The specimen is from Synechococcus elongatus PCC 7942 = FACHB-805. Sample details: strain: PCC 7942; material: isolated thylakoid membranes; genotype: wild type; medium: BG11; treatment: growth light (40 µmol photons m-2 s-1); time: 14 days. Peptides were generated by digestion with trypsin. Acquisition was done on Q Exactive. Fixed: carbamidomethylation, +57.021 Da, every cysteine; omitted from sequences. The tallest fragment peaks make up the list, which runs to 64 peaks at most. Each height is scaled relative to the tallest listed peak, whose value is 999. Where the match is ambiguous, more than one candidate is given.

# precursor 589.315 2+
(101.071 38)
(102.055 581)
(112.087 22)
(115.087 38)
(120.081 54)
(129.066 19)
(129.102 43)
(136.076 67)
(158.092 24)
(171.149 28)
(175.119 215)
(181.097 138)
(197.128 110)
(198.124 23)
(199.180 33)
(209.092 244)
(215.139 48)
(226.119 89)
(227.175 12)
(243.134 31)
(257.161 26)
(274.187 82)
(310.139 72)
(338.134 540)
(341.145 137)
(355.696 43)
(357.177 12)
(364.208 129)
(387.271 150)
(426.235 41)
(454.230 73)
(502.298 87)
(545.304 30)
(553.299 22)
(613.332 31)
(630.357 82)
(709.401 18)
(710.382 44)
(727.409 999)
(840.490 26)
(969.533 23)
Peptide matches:
1) [-17.0265]-QPELPQDIVR (confident)
Modified residues: cyclisation to pyroglutamate on the N-terminus; Molecular formula: C52H84N14O17; Monoisotopic mass: 1176.6139 Da; Bonds covered: 8 of 9; Observed mass: 1176.615 Da
What each peak is:
727.41,y6
102.06,imm. E
338.13,b3
209.09,b2
175.12,y1
387.27,y3
181.10,a2
341.15,int. PQD
364.21,y6++
226.12,int. PQ
502.30,y4
274.19,y2
630.36,y5
454.23,int. LPQD
310.14,a3
215.14,int. EL-CO
710.38,y6-NH3
355.70,y6-NH3++
101.07,imm. Q
243.13,int. EL
613.33,y5-NH3
257.16,y2-NH3
840.49,y7
158.09,y1-NH3
198.12,int. PQ-CO
969.53,y8
553.30,int. PQDIV
112.09,imm. R-NH3
709.40,y6-H2O
357.18,int. QDI